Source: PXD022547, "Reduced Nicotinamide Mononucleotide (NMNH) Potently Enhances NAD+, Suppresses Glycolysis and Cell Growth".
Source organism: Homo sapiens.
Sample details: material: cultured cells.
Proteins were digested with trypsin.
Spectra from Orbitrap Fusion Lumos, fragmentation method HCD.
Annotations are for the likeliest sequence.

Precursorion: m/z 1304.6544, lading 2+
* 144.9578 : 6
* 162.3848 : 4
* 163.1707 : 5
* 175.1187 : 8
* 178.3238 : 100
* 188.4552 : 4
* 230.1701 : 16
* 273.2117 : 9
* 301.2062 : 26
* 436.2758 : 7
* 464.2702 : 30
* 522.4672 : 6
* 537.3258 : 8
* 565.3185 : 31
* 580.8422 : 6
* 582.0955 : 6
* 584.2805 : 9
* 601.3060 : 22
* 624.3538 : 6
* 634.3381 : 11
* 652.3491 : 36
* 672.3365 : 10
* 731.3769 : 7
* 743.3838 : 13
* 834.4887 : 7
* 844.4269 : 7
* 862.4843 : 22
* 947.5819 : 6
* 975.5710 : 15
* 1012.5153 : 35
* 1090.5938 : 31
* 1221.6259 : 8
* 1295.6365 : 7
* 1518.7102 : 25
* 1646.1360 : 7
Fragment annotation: b4 at 652.3491, y10 at 1012.5153, b3 at 565.3185, b8 at 1090.5938, b2 at 464.2702, b1 at 301.2062, y14 at 1518.7102, y5 at 601.3060, b6 at 862.4843, whole tag at 230.1701, b7 at 975.5710, y7 at 743.3838, b4-H2O at 634.3381, y6 at 672.3365, y5-NH3 at 584.2805, a1 at 273.2117, y1 at 175.1187, a3 at 537.3258, b9 at 1221.6259, a6 at 834.4887, y8 at 844.4269, a2 at 436.2758, precursor-H2O++ at 1295.6365, a4 at 624.3538
Leading candidate: (tmt)-AYTSPLIDMFNNPATAAPNSQR (confidence 99%)
Modifications: a TMT 6/10/11-plex tag on the N-terminus | Molecular formula: C111[13C]4H179N30[15N]O36S | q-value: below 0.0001 | Species: Homo sapiens